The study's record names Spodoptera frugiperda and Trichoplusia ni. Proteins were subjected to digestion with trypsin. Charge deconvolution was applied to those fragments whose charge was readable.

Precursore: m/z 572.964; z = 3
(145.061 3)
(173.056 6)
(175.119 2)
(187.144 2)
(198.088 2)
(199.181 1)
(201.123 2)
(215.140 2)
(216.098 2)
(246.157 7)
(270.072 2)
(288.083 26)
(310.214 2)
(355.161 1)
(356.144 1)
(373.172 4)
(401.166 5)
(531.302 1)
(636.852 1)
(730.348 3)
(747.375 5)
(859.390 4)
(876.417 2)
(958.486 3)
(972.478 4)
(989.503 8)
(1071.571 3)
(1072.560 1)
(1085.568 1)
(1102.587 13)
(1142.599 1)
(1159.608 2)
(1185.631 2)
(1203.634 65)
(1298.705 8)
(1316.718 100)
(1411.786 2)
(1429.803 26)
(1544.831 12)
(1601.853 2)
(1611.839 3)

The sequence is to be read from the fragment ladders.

From precursor m/z 572.964 and charge 3+, the neutral mass comes to 1715.870 Da.

Reading the y ions from the C-terminus, with water plus a proton (19.018) as the start:
y1 175.119: +156.101 = R
y2 246.157: +71.038 = A
y4 531.302: +285.145 = a mass that would fit E + R, or V + W
y6 747.375: +216.073 = a mass that would fit D + T, or E + S
y7 876.417: +129.042 = E
y8 989.503: +113.086 = L/I
y9 1102.587: +113.084 = L/I
y10 1203.634: +101.047 = T
y11 1316.718: +113.084 = L/I
y12 1429.803: +113.085 = L/I
y13 1544.831: +115.028 = D
y14 1601.853: +57.022 = G
MH+ - last y ion: 115.02 = D

b ladder from the N-terminus, baseline proton = 1.007:
b2 173.056: +172.049 = a mass that would fit D + G
b3 288.083: +115.027 = D
b4 401.166: +113.083 = L/I

From these steps alone: DGDLLTLLE{216.073}{285.145}AR. L stands for leucine or isoleucine, which have the same mass.

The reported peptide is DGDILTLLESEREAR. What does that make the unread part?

SE weighs 216.075, for the gap of 216.073.
RE weighs 285.144, for the gap of 285.145.
The whole peptide comes to 1715.869 Da, against 1715.870 measured.

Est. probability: 99%
Marked peaks:
m/z 1316.718: y(11)
m/z 1203.634: y(10)
m/z 288.083: b(3)
m/z 1429.803: y(12)
m/z 1102.587: y(9)
m/z 1544.831: y(13)
m/z 989.503: y(8)
m/z 1298.705: y(11)-H2O
m/z 246.157: y(2)
m/z 173.056: b(2)
m/z 747.375: y(6)
m/z 401.166: b(4)
m/z 972.478: y(8)-NH3
m/z 373.172: a(4)
m/z 859.390: y(7)-NH3
m/z 145.061: a(2)
m/z 730.348: y(6)-NH3
m/z 175.119: y(1)
m/z 876.417: y(7)
m/z 215.140: internal LT
m/z 187.144: internal LT-CO
m/z 1411.786: y(12)-H2O
m/z 1185.631: y(10)-H2O
m/z 270.072: b(3)-H2O
m/z 1601.853: y(14)
m/z 1085.568: y(9)-NH3
m/z 531.302: y(4)